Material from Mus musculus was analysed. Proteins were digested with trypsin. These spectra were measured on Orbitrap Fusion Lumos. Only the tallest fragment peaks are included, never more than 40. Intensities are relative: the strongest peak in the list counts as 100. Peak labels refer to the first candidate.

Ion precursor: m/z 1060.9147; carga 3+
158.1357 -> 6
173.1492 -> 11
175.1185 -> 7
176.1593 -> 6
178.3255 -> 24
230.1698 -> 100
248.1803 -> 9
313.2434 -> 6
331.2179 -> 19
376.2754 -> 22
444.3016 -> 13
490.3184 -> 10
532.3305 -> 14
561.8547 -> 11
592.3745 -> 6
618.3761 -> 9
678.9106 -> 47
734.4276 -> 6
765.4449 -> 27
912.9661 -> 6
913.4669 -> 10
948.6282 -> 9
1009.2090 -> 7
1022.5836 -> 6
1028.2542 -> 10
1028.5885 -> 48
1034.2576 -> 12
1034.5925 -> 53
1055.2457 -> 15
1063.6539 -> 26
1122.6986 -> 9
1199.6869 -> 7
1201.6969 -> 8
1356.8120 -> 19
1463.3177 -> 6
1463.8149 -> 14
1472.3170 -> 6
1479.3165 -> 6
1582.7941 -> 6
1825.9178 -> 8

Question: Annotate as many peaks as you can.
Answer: 376.2754 [y1 +K[TMT6plex]] | 490.3184 [y2 +N] | 618.3761 [y3 +Q] | 765.4449 [y4 +F] | 1122.6986 [y5 +K[TMT6plex]] | 561.8547 [y5^2+] | 1356.8120 [y7 +PH] | 678.9106 [y7^2+] | 331.2179 [b1 +[TMT6plex]-T] | 444.3016 [b2 +I] | 948.6282 [b4 +FK[TMT6plex]] | 1063.6539 [b5 +D] | 532.3305 [b5^2+] | 1582.7941 [b8 +FY[Phospho]E] | 912.9661 [b10^2+ +LE] | 734.4276 [y8-H2O^2+] | 1028.2542 [prec-H3PO4^3+] | 1055.2457 [prec-NH3^3+] | 592.3745 [int PHK[TMT6plex]] | 230.1698 [whole tag] | 913.4669 [b10^2+ isotope]

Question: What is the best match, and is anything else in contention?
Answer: [TMT6plex]-TIFK[TMT6plex]DFY[Phospho]ELEPHK[TMT6plex]FQNK[TMT6plex]
Match probability: 0.99
Next best: n/a